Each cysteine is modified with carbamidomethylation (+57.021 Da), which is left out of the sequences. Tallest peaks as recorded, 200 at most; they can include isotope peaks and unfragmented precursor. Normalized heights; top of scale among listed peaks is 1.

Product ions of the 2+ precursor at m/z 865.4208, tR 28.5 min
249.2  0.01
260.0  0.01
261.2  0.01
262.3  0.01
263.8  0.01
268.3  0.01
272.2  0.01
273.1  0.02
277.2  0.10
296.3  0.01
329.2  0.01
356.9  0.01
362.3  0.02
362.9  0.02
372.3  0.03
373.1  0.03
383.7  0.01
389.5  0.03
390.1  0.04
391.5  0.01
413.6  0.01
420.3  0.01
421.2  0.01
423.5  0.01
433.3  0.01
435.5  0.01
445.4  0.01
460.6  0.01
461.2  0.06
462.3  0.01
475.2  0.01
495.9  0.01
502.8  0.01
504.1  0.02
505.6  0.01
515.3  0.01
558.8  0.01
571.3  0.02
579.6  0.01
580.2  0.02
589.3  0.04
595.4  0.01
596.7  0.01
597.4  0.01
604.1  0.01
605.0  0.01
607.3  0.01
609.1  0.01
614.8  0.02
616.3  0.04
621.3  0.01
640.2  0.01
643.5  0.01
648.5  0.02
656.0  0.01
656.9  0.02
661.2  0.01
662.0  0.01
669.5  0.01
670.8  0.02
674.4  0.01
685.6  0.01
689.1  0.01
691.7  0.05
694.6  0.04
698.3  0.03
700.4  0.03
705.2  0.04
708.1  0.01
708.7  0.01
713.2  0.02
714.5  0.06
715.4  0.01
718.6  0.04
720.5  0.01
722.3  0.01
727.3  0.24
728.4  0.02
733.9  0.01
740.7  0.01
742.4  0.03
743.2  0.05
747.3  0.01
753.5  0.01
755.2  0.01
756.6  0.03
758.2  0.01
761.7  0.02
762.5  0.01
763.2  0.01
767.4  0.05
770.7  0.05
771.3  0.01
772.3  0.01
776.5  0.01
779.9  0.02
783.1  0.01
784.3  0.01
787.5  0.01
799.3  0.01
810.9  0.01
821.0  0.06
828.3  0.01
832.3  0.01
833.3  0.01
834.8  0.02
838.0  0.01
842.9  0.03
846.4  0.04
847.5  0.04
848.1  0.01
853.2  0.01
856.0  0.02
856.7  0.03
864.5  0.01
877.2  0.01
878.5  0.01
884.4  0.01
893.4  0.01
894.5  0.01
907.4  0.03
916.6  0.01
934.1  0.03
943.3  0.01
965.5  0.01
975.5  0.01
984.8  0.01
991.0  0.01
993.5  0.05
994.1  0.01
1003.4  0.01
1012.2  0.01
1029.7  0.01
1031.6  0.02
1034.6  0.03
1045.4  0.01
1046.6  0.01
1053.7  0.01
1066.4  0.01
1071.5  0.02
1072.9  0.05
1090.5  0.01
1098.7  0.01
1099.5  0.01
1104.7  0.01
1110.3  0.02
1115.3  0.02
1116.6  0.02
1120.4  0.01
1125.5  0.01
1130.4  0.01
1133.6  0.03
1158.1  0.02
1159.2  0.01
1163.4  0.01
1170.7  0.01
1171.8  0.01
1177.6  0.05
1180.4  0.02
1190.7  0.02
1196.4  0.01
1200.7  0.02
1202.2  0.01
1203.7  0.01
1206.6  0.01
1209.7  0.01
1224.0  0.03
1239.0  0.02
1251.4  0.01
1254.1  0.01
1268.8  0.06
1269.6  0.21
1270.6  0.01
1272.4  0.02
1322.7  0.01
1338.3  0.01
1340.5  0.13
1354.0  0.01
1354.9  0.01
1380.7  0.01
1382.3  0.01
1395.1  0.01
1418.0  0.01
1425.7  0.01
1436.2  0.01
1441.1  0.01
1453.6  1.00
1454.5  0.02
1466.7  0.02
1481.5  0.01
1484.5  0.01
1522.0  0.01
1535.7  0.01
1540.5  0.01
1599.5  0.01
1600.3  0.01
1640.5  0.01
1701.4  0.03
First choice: YLSYSGAQHYVAISGN
Posterior probability: 99%
Precursor error: +9.4 ppm
Explained intensity: 43%
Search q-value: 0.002
Protein: Cell wall hydrolase/muramidase (acm2, F9URD9)
Protein's organism: Lactiplantibacillus plantarum
Termini: one end was not made by the enzyme
Residues whose order the peaks leave open: Y1-L2, S3-A7, Q8-V11, I13-N16
Explained peaks: [(277.2, "b_2 or y_3"), (372.3, "y_4-H2O"), (390.1, "y_4"), (461.2, "y_5"), (462.3, "y_5 iso1"), (705.2, "y_7-H2O"), (714.5, "a_7"), (727.3, "y_14 2+ or b_13 2+"), (742.4, "b_7"), (1269.6, "b_11"), (1270.6, "b_11 iso1"), (1340.5, "b_12"), (1453.6, "y_14"), (1454.5, "y_14 iso1")]

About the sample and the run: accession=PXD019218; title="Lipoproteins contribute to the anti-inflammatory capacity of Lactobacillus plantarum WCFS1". The biological material was derived from Lactiplantibacillus plantarum WCFS1. Culture supernatant proteins TCA-precipitated, SDS-PAGE, five gel slices per sample, in-gel trypsin digestion, C18 cleanup, nanoLC (EASY-nLC) on LTQ Orbitrap XL, label-free quantitation. Conditions of this sample: strain: WCFS1; material: culture supernatant proteins; medium: chemically defined medium; extract: TCA precipitation, SDS-PAGE gel slices; genotype: lgt deletion mutant; fraction: gel slice 2. The peptides come from proteins digested with trypsin. Tandem mass spectra were obtained by CID. Fragment tolerance: 0.5 m/z.